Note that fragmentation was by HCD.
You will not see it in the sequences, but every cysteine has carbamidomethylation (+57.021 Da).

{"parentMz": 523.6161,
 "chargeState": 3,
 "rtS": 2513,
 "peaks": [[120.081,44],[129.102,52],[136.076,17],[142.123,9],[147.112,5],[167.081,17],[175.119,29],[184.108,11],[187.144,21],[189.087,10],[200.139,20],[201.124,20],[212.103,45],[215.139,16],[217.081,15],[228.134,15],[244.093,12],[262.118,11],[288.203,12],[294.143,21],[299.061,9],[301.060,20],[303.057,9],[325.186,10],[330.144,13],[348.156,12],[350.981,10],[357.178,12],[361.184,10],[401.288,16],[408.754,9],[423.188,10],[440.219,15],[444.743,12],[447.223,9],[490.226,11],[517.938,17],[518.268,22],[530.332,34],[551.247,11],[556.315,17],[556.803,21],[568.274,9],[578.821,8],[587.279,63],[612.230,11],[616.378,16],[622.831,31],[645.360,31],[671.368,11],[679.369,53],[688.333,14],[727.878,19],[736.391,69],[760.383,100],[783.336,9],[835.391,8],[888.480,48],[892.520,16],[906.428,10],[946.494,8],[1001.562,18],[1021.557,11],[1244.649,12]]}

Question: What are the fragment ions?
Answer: [(175.119, "y1"), (288.203, "y2"), (401.288, "y3"), (530.332, "y4"), (645.360, "y5"), (760.383, "y6"), (888.480, "y7"), (444.743, "y7^2+"), (1001.562, "y8"), (1244.649, "y10"), (622.831, "y10^2+"), (679.369, "y11^2+"), (736.391, "y12^2+"), (212.103, "b2"), (325.186, "b3"), (440.219, "b4"), (568.274, "b5"), (556.315, "y9-18^2+"), (556.803, "y9-17^2+"), (727.878, "y12-17^2+"), (423.188, "b4-17"), (551.247, "b5-17"), (184.108, "a2"), (517.938, "prec-17^3+"), (200.139, "int(NL-28)"), (228.134, "int(NL)"), (244.093, "int(DQ)"), (357.178, "int(LDQ)"), (518.268, "prec-17^3+ M+1")]

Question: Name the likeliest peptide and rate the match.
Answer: PNLDQLKDDEILR
Estimated confidence: 99%